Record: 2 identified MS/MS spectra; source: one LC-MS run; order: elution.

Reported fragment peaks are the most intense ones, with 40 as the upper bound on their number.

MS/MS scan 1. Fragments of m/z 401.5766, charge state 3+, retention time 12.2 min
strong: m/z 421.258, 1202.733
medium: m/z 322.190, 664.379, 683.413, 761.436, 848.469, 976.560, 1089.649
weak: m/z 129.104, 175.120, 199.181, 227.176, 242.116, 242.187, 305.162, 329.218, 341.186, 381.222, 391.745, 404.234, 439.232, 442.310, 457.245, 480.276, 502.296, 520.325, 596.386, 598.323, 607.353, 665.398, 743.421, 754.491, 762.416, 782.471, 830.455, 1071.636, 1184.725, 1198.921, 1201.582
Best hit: ILKSPGSVVFR - 0.99
Backbone bonds with an ion: 10 of 10
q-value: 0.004
Fragment assignments:
175.120 y1
199.181 a2
227.176 b2
242.116 internal SPG
242.187 internal LK
305.162 y2-NH3
322.190 y2
329.218 internal LKS
341.186 internal PGSV
381.222 y7^2
391.745 b8^2
404.234 y3-NH3
421.258 y3
442.310 b4
480.276 y9-NH3^2
520.325 y4
596.386 b6
607.353 y5
664.379 y6
665.398 b7-H2O
683.413 b7
743.421 y7-H2O
761.436 y7
830.455 y8-H2O
848.469 y8
976.560 y9
1071.636 y10-H2O
1089.649 y10
1202.733 parent

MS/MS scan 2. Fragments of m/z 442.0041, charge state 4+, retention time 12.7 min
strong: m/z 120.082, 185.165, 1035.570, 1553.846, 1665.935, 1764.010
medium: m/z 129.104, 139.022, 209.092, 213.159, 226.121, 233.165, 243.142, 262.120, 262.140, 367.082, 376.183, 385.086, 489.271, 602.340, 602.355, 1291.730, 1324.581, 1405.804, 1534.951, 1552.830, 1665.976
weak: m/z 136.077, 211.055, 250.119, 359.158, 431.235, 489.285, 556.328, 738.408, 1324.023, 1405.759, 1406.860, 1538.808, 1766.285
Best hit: VIFNYKGKNVLINKD - 0.99
Backbone bonds with an ion: 8 of 14
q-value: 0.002
Fragment assignments:
120.082 Imm-F
136.077 Imm-Y
185.165 a2
213.159 b2
262.140 y2
359.158 y3-NH3
376.183 y3
431.235 y11^3
489.271 y4
556.328 y10-NH3^2
602.355 y5
1291.730 y11
1405.759 y12
1552.830 y13
1665.935 y14

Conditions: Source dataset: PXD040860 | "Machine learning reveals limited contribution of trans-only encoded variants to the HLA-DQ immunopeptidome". Origin (species): Homo sapiens. Sample conditions: run type: fraction series; strain: IHW09072; material: HLA-homozygous B lymphoblastoid cells; medium: RPMI with 15% fetal bovine serum and sodium pyruvate; extract: HLA-DQ-bound peptides (SPVL3 antibody affinity eluate); fraction: RP-HPLC fraction 20. The peptides were not produced by a protease digestion step. The measurements were made on TripleTOF 5600.